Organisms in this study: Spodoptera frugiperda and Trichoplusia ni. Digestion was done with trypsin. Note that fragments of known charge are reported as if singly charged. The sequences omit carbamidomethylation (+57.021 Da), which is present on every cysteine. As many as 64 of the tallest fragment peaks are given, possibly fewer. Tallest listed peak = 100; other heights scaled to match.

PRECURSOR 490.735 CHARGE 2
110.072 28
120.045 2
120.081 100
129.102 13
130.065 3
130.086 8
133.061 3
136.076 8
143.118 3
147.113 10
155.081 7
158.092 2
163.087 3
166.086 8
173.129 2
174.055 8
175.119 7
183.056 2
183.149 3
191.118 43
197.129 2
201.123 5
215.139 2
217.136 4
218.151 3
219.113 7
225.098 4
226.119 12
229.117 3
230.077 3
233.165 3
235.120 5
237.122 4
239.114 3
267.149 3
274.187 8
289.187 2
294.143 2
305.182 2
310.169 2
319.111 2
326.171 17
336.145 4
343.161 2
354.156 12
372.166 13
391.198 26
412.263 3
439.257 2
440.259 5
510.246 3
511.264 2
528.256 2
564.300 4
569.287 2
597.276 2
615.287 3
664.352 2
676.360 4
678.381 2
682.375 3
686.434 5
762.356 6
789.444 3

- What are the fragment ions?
  110.07	immonium H
120.08	immonium F
155.08	int(PG)
166.09	y1
191.12	a2
219.11	b2
225.10	int(SH)
226.12	int(PGA)
235.12	int(HP)
237.12	y2
294.14	y3
354.16	int(FSH-H2O)
372.17	int(FSH)
391.20	y4
528.26	y5
597.28	y6-H2O
615.29	y6
762.36	y7

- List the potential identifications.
  AFFSHPGAF (prob. 99%)